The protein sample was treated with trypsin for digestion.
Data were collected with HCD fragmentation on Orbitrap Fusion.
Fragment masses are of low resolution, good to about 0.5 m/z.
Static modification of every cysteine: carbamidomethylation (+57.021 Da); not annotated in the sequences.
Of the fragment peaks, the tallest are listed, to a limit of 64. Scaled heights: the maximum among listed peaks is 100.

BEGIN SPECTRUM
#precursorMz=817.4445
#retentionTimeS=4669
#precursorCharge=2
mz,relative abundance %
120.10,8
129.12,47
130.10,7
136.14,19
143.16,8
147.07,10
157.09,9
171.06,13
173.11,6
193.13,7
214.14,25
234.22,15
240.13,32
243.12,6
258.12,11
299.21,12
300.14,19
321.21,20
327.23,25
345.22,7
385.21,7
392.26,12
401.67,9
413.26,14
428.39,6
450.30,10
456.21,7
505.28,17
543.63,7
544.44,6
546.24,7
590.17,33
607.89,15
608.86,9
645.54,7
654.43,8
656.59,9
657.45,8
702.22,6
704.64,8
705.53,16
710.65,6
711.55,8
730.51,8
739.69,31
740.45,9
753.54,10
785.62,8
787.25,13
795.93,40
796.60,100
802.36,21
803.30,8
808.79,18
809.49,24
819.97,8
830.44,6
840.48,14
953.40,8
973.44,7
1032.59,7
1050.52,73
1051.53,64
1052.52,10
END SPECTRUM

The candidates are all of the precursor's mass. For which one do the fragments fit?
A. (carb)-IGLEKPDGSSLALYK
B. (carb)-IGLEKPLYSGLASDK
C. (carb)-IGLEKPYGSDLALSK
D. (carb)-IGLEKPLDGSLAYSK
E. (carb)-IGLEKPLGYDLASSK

The answer is E, (carb)-IGLEKPLGYDLASSK.

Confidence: 85%
Assignments: 147.07 y1 | 234.22 y2 | 321.21 y3 | 392.26 y4 | 505.28 y5 | 840.48 y8 | 953.40 y9 | 1050.52 y10 | 590.17 y11++ | 654.43 y12++ | 739.69 y14++ | 157.09 b1 | 214.14 b2 | 327.23 b3 | 456.21 b4 | 1032.59 y10-H2O | 129.12 a1 | 299.21 a3 | 428.39 a4 | 808.79 parent-H2O++ | 136.14 Y immonium